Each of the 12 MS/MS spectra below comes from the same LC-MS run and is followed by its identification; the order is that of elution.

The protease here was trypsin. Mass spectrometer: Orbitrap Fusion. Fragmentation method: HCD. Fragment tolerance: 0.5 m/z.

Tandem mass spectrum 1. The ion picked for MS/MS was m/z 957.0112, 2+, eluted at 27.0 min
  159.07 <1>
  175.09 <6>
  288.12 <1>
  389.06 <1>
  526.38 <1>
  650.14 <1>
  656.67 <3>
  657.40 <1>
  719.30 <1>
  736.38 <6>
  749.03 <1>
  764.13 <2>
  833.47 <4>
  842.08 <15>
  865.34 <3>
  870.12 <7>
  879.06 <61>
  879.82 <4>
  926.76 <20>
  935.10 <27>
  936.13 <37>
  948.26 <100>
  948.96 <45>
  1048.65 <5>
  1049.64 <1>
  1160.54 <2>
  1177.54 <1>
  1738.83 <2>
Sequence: TEWYREGRVPLHTLR
Match confidence: 99%
Formula: C86H133N27O23
Calculated mass: 1912.0068 Da
Error: +0.6 ppm
Bond coverage: 5 of 14
Order not shown by the fragments: T1-E2, W3-E6, G7-V9, P10-T13
Peak assignments: immonium W (159.07); y_1 (175.09); y_2 (288.12); y_13 2+ (842.08); b_6 (865.34); b_14 2+ (870.12); p-H2O 2+ (948.26); p-NH3 2+ (948.96); y_9 (1048.65); y_9 isotope (1049.64); b_9 (1177.54); b_14 (1738.83)

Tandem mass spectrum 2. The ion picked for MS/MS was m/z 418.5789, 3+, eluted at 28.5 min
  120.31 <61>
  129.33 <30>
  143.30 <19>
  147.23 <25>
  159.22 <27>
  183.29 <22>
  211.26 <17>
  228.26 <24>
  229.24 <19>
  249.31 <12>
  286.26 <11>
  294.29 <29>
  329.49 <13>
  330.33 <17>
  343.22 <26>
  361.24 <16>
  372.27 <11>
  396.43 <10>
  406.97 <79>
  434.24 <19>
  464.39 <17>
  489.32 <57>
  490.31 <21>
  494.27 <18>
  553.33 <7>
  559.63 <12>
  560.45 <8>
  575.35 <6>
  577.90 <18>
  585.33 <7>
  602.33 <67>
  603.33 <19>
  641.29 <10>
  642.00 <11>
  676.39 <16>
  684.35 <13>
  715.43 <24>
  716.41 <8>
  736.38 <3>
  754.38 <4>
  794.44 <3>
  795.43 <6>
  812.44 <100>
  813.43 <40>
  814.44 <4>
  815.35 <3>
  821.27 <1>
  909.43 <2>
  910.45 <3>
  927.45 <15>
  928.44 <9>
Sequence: VGGIDPLIGREK
Match confidence: 99%
Formula: C55H96N16O17
Calculated mass: 1252.7139 Da
Error: +0.7 ppm
Bond coverage: 7 of 11
Order not shown by the fragments: G2-I4, G9-E11
Peak assignments: y_1 (147.23); y_7 2+ (406.97); y_8 2+ (464.39); y_4 (489.32); y_4 isotope (490.31); y_11 2+ (577.90); y_5-NH3 (585.33); y_5 (602.33); y_5 isotope (603.33); y_6 (715.43); y_6 isotope (716.41); y_7-NH3 (795.43); y_7 (812.44); y_7 isotope (813.43); y_8-NH3 (910.45); y_8 (927.45); y_8 isotope (928.44)

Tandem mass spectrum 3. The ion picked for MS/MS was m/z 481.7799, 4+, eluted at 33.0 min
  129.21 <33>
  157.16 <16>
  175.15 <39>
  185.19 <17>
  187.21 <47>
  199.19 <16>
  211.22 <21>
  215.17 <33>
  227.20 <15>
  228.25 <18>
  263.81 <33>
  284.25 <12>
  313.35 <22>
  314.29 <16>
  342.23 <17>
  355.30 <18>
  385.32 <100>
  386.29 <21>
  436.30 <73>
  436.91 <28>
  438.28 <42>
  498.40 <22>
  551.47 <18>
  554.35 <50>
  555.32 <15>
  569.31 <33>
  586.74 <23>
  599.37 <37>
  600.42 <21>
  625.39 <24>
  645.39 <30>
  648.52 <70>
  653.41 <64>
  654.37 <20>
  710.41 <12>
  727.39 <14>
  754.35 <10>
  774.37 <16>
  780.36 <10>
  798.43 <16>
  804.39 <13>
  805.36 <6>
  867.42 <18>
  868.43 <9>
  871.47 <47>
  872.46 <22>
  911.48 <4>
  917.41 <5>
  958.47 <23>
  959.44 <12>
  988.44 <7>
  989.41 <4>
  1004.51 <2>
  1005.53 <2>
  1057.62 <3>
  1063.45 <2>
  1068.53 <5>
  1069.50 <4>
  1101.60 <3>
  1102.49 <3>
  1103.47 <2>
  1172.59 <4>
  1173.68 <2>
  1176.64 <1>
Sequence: ANRVLVVDVSPETQLKR
Match confidence: 99%
Formula: C83H146N26O26
Calculated mass: 1923.0902 Da
Error: +0.2 ppm
Bond coverage: 10 of 16
Order not shown by the fragments: A1-R3, V4-L5, T13-K16
Peak assignments: y_1-H2O (157.16); y_1 (175.15); b_3 (342.23); y_7 2+ (436.30); b_5 (554.35); b_5 isotope (555.32); y_10 2+ (586.74); a_6 (625.39); y_5 (645.39); b_6 (653.41); b_6 isotope (654.37); y_6 (774.37); b_8 (867.42); b_8 isotope (868.43); y_7 (871.47); y_7 isotope (872.46); y_8 (958.47); y_8 isotope (959.44); y_9 (1057.62); y_10 (1172.59); y_10 isotope (1173.68)

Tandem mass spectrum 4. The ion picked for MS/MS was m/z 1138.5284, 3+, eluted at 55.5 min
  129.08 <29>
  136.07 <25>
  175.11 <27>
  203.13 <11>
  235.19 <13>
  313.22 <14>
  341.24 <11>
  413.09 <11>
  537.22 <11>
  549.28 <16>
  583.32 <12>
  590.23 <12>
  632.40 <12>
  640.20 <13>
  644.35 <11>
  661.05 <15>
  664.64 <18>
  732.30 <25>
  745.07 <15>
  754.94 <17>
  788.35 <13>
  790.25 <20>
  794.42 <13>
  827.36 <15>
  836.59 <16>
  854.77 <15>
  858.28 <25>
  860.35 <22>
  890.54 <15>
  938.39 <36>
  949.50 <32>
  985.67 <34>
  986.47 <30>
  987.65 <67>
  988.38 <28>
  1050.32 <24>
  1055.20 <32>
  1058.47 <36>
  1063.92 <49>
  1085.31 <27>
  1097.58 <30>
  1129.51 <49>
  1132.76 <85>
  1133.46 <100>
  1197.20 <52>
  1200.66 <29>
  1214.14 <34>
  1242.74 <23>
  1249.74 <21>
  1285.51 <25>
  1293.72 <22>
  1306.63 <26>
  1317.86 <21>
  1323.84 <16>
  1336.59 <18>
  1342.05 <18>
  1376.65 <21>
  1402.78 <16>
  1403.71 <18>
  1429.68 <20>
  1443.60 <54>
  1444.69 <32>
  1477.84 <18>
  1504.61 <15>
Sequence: MEAERLAQMQQLSHQDDDSAAAAALAAQTGER
Match confidence: 98%
Formula: C137H225N45O53S2
Calculated mass: 3412.5736 Da
Error: -3.0 ppm
Bond coverage: 14 of 31
Order not shown by the fragments: M1-L12, H14-D17, Q28-E31
Peak assignments: y_1 (175.11); y_5 (590.23); y_14 2+ or y_6-NH3 (644.35); y_6 (661.05); y_7 (732.30); b_14 2+ or y_8-H2O (827.36); y_19 2+ (949.50); y_10 (987.65); b_18-H2O 2+ (1055.20); y_11 (1058.47); b_18 2+ (1063.92); y_12 (1129.51); p-H2O 3+ (1132.76); y_13 (1200.66); b_22 2+ (1214.14); b_23 2+ (1249.74); b_24 2+ (1285.51); b_25 2+ (1342.05); y_15 (1402.78); b_27-H2O 2+ (1403.71); b_12 (1429.68)

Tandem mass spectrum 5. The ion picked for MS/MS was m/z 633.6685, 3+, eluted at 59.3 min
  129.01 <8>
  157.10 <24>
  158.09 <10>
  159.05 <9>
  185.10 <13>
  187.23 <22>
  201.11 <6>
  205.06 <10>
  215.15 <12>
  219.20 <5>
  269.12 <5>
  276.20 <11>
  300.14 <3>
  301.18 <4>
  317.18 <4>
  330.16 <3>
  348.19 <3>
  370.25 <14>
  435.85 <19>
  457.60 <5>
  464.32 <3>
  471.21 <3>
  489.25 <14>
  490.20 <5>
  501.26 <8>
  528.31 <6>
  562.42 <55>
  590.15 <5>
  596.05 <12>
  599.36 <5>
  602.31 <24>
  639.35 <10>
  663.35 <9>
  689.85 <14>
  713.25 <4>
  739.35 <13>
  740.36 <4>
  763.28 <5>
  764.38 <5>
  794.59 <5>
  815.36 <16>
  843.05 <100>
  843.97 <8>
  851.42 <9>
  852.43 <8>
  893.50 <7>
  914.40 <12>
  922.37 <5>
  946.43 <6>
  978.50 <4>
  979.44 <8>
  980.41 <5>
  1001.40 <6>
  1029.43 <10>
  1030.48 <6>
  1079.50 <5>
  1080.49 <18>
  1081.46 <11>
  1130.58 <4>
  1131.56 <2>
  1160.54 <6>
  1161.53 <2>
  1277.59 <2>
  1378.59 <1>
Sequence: LTPFDRAIDMHISNLR
Match confidence: 99%
Formula: C83H135N25O24S
Calculated mass: 1897.9833 Da
Error: +0.2 ppm
Bond coverage: 9 of 15
Order not shown by the fragments: F4-D5, R6-I8, S13-R16
Peak assignments: y_1-H2O (157.10); b_2 (215.15); y_6 2+ (370.25); y_7 2+ (435.85); y_4-H2O (471.21); y_4 (489.25); y_4 isotope (490.20); y_14 3+ (562.42); y_15 3+ (596.05); y_5 (602.31); y_11 2+ (663.35); b_6-NH3 (713.25); y_6 (739.35); y_13 2+ (794.59); y_14 2+ (843.05); y_15 2+ (893.50); b_8 (914.40); b_9 (1029.43); b_9 isotope (1030.48); y_9-H2O (1080.49); y_9-H2O isotope (1081.46); b_10 (1160.54); b_10 isotope (1161.53)

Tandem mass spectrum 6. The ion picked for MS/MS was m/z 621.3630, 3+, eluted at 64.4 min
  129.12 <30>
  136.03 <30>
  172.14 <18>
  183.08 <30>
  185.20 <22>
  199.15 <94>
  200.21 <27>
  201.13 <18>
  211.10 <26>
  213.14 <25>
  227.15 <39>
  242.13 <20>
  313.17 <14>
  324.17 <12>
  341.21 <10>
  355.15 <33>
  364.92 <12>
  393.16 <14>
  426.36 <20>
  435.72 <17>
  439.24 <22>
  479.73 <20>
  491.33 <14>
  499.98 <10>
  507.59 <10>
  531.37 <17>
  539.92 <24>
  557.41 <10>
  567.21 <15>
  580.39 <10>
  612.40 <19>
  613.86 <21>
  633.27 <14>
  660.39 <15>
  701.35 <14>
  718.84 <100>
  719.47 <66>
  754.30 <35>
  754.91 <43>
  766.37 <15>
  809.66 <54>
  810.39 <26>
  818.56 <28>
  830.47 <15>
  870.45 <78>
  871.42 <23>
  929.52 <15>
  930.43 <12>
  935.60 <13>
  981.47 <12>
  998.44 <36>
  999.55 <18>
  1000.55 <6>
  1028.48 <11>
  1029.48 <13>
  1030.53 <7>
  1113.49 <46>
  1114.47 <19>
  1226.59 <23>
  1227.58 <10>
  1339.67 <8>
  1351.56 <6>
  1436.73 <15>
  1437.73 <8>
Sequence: LLQAPLIDQPLELRDK
Match confidence: 99%
Formula: C84H144N22O25
Calculated mass: 1861.0673 Da
Error: -0.1 ppm
Bond coverage: 10 of 15
Order not shown by the fragments: P10-L11, L13-K16
Peak assignments: y_1-H2O (129.12); a_2 (199.15); b_2 (227.15); b_3 (355.15); y_7 2+ (435.72); y_12 3+ (479.73); y_8 2+ (499.98); y_4 (531.37); y_9 2+ (557.41); y_10 2+ (613.86); y_5 (660.39); y_12 2+ (718.84); y_13 2+ (754.91); y_14 2+ (818.56); y_7 (870.45); y_7 isotope (871.42); y_8-NH3 (981.47); y_8 (998.44); y_8 isotope (999.55); y_9 (1113.49); y_9 isotope (1114.47); y_10 (1226.59); y_10 isotope (1227.58); y_11 (1339.67); y_12 (1436.73); y_12 isotope (1437.73)

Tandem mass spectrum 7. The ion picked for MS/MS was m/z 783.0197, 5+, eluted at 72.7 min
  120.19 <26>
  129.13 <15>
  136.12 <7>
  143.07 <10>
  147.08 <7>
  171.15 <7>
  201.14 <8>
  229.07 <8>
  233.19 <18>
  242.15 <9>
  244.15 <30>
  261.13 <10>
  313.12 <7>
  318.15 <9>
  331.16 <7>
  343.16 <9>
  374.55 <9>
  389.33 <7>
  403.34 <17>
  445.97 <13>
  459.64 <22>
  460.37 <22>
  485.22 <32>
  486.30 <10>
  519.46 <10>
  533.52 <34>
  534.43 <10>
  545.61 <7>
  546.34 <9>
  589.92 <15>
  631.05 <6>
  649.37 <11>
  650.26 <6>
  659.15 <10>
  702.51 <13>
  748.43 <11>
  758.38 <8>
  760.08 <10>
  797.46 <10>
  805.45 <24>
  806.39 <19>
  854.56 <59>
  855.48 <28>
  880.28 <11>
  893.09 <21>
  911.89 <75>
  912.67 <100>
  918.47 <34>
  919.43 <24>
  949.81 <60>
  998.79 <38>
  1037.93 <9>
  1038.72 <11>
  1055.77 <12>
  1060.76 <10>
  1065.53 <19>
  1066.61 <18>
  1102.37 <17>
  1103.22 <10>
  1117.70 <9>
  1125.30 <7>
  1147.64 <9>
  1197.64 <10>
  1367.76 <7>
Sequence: KHQIAAVGLFLGDGDSVKVTQLDEELGHVGLAQPGSPK
Match confidence: 99%
Formula: C173H280N48O55
Calculated mass: 3910.0589 Da
Error: +0.8 ppm
Bond coverage: 18 of 37
Order not shown by the fragments: K1-A6, D13-V17, V19-D23, H28-G30, L31-Q33, P34-G35
Peak assignments: immonium F (120.19); y_1-H2O (129.13); y_1 (147.08); y_2 (244.15); y_3-H2O (313.12); y_3 (331.16); b_8 2+ (403.34); y_5 (485.22); y_5 isotope (486.30); b_10 2+ (533.52); y_11 2+ (545.61); b_11 2+ (589.92); y_13 2+ (631.05); b_6 (649.37); b_6 isotope (650.26); b_7 (748.43); y_15 2+ or b_22 3+ (760.08); y_8 (797.46); b_8 (805.45); y_9 or y_25 3+ (854.56); y_26 3+ (893.09); y_27 3+ (911.89); b_9 (918.47); b_9 isotope (919.43); y_28 3+ (949.81); y_29 3+ (998.79); y_20 2+ (1037.93); b_10 (1065.53); y_21 2+ (1102.37); y_12 (1147.64); b_23 2+ (1197.64)

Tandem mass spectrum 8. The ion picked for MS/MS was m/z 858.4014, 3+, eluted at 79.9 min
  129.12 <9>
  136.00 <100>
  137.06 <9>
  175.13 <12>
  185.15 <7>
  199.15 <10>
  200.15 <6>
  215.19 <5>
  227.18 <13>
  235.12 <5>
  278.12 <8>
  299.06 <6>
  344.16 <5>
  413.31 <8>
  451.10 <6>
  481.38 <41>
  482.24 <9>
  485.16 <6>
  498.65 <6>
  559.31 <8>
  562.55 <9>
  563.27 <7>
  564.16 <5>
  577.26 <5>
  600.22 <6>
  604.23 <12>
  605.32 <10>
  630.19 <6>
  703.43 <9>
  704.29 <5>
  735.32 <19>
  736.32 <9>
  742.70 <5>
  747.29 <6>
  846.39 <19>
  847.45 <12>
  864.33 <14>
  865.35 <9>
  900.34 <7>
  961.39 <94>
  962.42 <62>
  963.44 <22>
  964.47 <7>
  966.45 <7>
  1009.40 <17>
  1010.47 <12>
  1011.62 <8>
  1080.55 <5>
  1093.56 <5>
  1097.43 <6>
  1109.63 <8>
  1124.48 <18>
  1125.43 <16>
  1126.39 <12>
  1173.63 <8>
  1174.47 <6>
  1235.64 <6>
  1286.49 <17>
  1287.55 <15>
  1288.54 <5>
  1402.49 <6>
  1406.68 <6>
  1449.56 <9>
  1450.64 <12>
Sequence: KENIDFVYYGGYYPEMGQMLR
Match confidence: 99%
Formula: C118H169N27O34S2
Calculated mass: 2572.1767 Da
Error: +2.2 ppm
Bond coverage: 11 of 20
Order not shown by the fragments: K1-I4, V7-Y8, Y9-G11, G17-L20
Peak assignments: immonium Y (136.00); y_1 (175.13); a_3 (344.16); y_8 2+ (481.38); b_4 (485.16); b_5 (600.22); y_5 (604.23); y_6 (735.32); y_6 isotope (736.32); b_6 (747.29); b_7 or y_7-H2O (846.39); y_7 (864.33); y_7 isotope (865.35); y_8 (961.39); y_8 isotope (962.42); b_8 (1009.40); b_8 isotope (1010.47); y_9 (1124.48); b_11 (1286.49); b_12 (1449.56)

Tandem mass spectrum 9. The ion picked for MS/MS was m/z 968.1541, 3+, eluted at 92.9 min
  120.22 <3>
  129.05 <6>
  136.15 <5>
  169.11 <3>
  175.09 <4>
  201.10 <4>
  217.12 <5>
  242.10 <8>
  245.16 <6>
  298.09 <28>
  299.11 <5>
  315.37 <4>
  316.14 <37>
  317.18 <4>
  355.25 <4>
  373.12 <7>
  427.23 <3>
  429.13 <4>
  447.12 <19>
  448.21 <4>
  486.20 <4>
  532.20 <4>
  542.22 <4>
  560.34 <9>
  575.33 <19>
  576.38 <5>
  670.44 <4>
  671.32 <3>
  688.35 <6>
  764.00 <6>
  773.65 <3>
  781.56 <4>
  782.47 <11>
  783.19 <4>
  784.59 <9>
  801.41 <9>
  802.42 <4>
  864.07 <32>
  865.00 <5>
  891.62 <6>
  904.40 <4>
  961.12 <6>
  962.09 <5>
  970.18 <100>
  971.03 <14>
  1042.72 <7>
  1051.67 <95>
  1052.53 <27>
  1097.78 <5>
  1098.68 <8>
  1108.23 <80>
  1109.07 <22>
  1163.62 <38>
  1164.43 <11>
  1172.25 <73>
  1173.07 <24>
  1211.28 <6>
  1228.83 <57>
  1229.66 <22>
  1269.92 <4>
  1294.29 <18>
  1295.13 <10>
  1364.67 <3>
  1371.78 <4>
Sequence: DSLMLQLYPDAELRESHTIDVLMGR
Match confidence: 90%
Formula: C125H204N34O41S2
Calculated mass: 2901.4365 Da
Error: +1.4 ppm
Bond coverage: 11 of 24
Order not shown by the fragments: D1-L3, P9-D10, A11-E12, L13-H17, T18-D20, V21-G24
Peak assignments: immonium Y (136.15); b_3-H2O (298.09); b_3 (316.14); b_4-H2O (429.13); b_4 (447.12); b_4 isotope (448.21); b_5-H2O (542.22); b_5 (560.34); y_5 (575.33); y_5 isotope (576.38); b_6 (688.35); y_13 2+ (764.00); b_7 (801.41); b_7 isotope (802.42); y_15 2+ (864.07); y_8 (904.40); y_17-H2O 2+ (961.12); y_17 2+ (970.18); y_18 2+ (1051.67); y_19 2+ (1108.23); y_20 2+ (1172.25); y_21 2+ (1228.83); y_22 2+ (1294.29); b_24 2+ (1364.67)

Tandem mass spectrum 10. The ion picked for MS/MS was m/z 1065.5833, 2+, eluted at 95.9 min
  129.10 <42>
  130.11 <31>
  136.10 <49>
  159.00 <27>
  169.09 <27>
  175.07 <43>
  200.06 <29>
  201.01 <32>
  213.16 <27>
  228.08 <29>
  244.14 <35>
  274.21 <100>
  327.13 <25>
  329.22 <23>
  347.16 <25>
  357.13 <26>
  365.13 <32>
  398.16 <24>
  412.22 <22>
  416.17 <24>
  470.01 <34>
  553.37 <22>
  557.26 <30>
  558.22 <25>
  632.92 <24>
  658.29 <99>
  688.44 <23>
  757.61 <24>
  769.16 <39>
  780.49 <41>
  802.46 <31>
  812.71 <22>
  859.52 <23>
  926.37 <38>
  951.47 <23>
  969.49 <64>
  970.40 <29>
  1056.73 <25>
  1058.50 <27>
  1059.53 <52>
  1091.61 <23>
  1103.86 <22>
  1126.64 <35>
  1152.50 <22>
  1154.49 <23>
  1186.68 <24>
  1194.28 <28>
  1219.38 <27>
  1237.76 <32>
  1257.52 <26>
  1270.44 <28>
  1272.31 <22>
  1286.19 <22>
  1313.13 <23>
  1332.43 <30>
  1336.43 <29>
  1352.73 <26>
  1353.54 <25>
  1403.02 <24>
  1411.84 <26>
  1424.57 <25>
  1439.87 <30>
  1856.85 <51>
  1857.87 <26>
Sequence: AATILAEQLEAFVDLRDVR
Match confidence: 90%
Formula: C94H156N26O30
Calculated mass: 2129.1481 Da
Error: +1.9 ppm
Bond coverage: 8 of 18
Order not shown by the fragments: A1-T3, A6-Q8, E10-D14, L15-D17
Peak assignments: y_1 (175.07); b_3 (244.14); y_2 (274.21); a_4 (329.22); b_4 (357.13); b_5 (470.01); y_5 (658.29); b_8-H2O (780.49); p-H2O 2+ (1056.73); y_10 (1219.38); y_11 (1332.43); b_17 (1856.85); b_17 isotope (1857.87)

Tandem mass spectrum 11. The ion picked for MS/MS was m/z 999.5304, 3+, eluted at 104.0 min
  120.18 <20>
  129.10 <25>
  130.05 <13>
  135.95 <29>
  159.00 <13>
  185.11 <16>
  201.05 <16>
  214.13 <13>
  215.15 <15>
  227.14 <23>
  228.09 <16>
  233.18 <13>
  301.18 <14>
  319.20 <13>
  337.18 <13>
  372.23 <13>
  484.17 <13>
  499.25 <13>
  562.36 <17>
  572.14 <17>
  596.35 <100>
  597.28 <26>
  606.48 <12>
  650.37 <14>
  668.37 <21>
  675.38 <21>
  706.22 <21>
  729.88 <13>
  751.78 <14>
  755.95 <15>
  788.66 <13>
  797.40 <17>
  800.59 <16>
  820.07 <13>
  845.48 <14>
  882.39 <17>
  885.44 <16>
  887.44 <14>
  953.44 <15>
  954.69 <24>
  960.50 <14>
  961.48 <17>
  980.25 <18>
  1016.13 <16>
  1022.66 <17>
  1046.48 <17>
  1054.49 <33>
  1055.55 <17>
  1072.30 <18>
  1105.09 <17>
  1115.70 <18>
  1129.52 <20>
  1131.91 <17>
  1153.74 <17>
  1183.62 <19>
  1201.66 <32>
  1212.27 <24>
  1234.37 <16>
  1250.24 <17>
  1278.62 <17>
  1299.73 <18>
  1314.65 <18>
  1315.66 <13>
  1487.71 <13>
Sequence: YHASAAVEIGNVAQVTALFTDELPPAALK
Match confidence: 90%
Formula: C136H214N34O42
Calculated mass: 2995.5655 Da
Error: +1.3 ppm
Bond coverage: 10 of 28
Order not shown by the fragments: Y1-A3, S4-A5, A6-Q14, T16-A17, D21-L23, P25-K29
Peak assignments: immonium Y (135.95); b_6 2+ or b_2 (301.18); b_3 (372.23); y_5 (499.25); y_6 (596.35); y_6 isotope (597.28); b_14 2+ (706.22); b_15 2+ (755.95); b_16-H2O 2+ (797.40); y_9 (953.44); b_20 2+ (1022.66); y_10 (1054.49); y_10 isotope (1055.55); y_11-H2O (1183.62); y_11 (1201.66); y_24 2+ (1234.37); y_12 (1314.65); y_12 isotope (1315.66)

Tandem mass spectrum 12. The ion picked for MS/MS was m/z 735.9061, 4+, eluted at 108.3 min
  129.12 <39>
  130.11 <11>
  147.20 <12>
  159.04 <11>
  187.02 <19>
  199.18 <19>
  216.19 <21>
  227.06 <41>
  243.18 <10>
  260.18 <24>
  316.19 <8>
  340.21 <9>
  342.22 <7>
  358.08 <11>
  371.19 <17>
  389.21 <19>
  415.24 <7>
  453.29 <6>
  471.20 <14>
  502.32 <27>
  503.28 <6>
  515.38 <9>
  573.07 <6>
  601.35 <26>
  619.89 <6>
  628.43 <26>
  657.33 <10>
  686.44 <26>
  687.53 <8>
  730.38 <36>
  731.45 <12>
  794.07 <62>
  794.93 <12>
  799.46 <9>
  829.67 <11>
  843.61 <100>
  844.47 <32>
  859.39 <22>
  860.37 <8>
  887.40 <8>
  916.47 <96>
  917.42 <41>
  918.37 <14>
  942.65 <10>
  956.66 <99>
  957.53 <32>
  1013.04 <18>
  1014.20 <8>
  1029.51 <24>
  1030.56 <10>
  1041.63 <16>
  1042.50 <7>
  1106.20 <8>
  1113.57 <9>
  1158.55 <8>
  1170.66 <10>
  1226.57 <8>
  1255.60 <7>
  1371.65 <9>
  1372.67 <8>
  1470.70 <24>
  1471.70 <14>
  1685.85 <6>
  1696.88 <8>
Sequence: SKPEMLIELFRIEVPEIGEEVIEIK
Match confidence: 99%
Formula: C134H222N30O41S
Calculated mass: 2939.5929 Da
Error: +0.8 ppm
Bond coverage: 16 of 24
Order not shown by the fragments: S1-K2, P3-M5, E8-E13
Peak assignments: y_1-H2O (129.12); y_1 (147.20); b_2-NH3 (199.18); b_2 (216.19); y_2-NH3 (243.18); y_2 (260.18); y_3-H2O (371.19); y_3 (389.21); y_4 (502.32); y_4 isotope (503.28); y_9 2+ (515.38); b_5 (573.07); y_5 (601.35); b_6 (686.44); b_6 isotope (687.53); y_6 (730.38); y_6 isotope (731.45); b_13 2+ (794.07); b_7 (799.46); b_14 2+ (843.61); y_7 (859.39); y_7 isotope (860.37); y_8 (916.47); y_8 isotope (917.42); b_16 2+ (956.66); b_17 2+ (1013.04); y_9 (1029.51); y_9 isotope (1030.56); b_9 or b_18 2+ (1041.63); b_19 2+ (1106.20); y_10 (1158.55); b_20 2+ or b_10-H2O (1170.66); y_11 (1255.60); b_14 (1685.85)